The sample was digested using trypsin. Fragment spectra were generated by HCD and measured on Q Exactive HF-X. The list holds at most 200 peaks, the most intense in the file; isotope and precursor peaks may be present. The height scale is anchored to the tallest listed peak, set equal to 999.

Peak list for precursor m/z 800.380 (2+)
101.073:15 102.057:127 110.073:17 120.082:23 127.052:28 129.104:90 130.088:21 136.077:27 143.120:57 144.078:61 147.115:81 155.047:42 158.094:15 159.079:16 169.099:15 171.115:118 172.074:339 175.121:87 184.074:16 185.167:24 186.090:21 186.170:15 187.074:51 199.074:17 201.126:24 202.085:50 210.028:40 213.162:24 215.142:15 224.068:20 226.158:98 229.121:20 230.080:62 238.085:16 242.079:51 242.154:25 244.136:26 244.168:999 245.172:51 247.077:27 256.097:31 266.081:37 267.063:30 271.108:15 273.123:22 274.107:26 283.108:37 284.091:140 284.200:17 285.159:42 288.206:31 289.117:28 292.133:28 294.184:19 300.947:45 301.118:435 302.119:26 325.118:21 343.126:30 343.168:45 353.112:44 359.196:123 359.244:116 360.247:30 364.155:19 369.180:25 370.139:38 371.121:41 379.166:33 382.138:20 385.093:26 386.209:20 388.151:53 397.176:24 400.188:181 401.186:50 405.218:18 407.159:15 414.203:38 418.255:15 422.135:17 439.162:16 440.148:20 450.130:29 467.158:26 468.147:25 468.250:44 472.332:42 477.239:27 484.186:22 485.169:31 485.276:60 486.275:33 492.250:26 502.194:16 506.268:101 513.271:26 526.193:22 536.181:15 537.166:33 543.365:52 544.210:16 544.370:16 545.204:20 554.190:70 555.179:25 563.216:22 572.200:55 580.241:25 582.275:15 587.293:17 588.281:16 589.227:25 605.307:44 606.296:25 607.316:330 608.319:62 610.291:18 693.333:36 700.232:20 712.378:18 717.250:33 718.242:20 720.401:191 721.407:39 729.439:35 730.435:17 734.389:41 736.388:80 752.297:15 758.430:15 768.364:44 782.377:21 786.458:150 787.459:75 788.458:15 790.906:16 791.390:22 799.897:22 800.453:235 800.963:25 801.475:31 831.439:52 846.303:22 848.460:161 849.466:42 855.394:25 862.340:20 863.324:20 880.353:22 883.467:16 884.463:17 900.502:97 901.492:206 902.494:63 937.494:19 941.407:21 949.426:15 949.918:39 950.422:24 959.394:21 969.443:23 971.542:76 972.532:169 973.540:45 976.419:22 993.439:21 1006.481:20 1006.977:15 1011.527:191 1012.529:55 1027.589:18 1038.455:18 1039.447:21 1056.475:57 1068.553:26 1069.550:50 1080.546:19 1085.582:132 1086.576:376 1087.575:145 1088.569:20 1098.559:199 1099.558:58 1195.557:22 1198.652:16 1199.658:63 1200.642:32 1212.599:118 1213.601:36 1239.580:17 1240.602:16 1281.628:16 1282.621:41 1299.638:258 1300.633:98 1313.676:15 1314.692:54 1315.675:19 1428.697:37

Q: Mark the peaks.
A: 101.073 imm Q, 102.057 imm E, 120.082 imm F, 129.104 y1-18, 130.088 y1-17, 136.077 imm Y, 144.078 a2, 147.115 y1, 155.047 b2-17, 159.079 internal-GE-28, 172.074 b2, 184.074 internal-SN-18, 187.074 internal-GE, 202.085 internal-SN, 215.142 internal-IT, 226.158 y2-18, 242.154 internal-QI, 244.168 y2, 245.172 y2 iso1, 256.097 internal-GES-18, 271.108 internal-SNS-18, 273.123 a3, 274.107 internal-GES, 283.108 b3-18, 284.091 b3-17, 289.117 internal-SNS, 292.133 internal-YQ, 301.118 b3, 302.119 b3 iso1, 359.196 y3, 364.155 internal-TFD, 370.139 b4-18, 371.121 b4-17, 379.166 internal-SYQ, 388.151 b4, 405.218 internal-YQI, 477.239 internal-ITFD, 484.186 b5-18, 485.169 b5-17, 492.250 internal-SYQI, 502.194 b5, 506.268 y4, 572.200 b6-17, 589.227 b6, 607.316 y5, 608.319 y5 iso1, 720.401 y6, 721.407 y6 iso1, 752.297 b7, 831.439 y7-17, 848.460 y7, 849.466 y7 iso1, 862.340 b8-18, 863.324 b8-17, 880.353 b8, 976.419 b9-17, 993.439 b9, 1011.527 y8, 1012.529 y8 iso1, 1080.546 y9-18, 1098.559 y9, 1099.558 y9 iso1, 1212.599 y10, 1213.601 y10 iso1, 1281.628 y11-18, 1282.621 y11-17, 1299.638 y11, 1300.633 y11 iso1

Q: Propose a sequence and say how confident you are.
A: NGESNSYQITFDPK, probability 99%

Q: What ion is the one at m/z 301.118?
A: The peak at m/z 301.118 is assigned to b3, which represents the first 3 residues (NGE), charge 1+.

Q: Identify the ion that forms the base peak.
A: m/z 244.168, ion y2, the last 2 residues (PK), charge 1+.

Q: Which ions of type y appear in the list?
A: y1, y2, y3, y4, y5, y6, y7, y8, y9, y10 and y11.

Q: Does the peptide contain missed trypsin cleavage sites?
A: No, none.